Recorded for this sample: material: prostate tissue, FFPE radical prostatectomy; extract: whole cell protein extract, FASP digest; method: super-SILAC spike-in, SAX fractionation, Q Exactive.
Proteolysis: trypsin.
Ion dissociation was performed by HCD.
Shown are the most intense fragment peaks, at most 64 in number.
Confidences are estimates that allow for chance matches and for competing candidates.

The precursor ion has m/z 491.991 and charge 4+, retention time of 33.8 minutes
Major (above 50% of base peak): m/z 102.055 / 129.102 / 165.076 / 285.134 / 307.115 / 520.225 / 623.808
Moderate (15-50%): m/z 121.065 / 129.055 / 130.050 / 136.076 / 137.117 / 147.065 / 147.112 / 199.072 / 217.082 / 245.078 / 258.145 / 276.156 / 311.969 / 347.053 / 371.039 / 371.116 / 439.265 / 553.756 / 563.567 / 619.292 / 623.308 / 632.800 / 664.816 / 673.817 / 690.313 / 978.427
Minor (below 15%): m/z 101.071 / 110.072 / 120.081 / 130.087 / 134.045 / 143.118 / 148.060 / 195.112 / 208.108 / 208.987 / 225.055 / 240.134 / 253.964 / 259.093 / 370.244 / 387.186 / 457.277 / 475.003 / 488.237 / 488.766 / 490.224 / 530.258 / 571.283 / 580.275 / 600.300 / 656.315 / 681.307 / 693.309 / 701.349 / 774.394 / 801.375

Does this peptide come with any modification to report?
No, none to report.

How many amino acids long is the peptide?
17 residues long.

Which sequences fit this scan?
KLQSEDSAKTEEVDEEK
Conf.: very high

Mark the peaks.
520.225 (y4), 129.102 (y1-H2O), 102.055 (immonium E), 690.313 (y12(2+)), 147.112 (y1), 632.800 (y11(2+)), 258.145 (y2-H2O), 276.156 (y2), 619.292 (y5), 439.265 (b4-H2O), 978.427 (y8), 664.816 (b12-H2O(2+)), 681.307 (y12-H2O(2+)), 130.087 (y1-NH3), 370.244 (b3), 600.300 (b11-H2O(2+)), 457.277 (b4), 701.349 (b6), 101.071 (immonium Q), 387.186 (y3-H2O), 488.237 (internal KTEE), 580.275 (y10-H2O(2+))